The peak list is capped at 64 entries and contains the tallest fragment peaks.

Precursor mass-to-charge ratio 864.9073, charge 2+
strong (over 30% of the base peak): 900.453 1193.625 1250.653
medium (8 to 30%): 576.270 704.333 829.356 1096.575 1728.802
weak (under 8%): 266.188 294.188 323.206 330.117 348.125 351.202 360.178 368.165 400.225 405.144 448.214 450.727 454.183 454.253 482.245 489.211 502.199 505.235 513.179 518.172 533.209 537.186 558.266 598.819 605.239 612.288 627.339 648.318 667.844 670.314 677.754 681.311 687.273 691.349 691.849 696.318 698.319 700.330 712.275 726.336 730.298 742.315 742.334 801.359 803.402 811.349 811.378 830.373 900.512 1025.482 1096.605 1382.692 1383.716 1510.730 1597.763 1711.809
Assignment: MSEMGPPVPVGAAGASDR (99%)
Modifications: none
Formula: C71H117N21O25S2
Calculated monoisotopic mass: 1727.7971 Da
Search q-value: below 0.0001
Matched peaks:
  448.214 y4
  505.235 y5
  576.270 y6
  704.333 y8
  803.402 y9
  900.453 y10
  450.727 y10(2+)
  1096.575 y12
  1193.625 y13
  1250.653 y14
  691.349 y15(2+)
  1510.730 y16
  1597.763 y17
  348.125 b3
  730.298 b7
  829.356 b8
  1025.482 b10
  558.266 y6-H2O
  330.117 b3-H2O
  518.172 b5-H2O
  712.275 b7-H2O
  811.349 b8-H2O
  801.359 a8
  1728.802 parent
  351.202 int GPPV
  405.144 int SEMG
  691.849 y15(2+) M+1

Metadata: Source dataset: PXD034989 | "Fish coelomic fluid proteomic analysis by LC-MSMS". The sample was digested using trypsin. Source instrument: timsTOF Pro.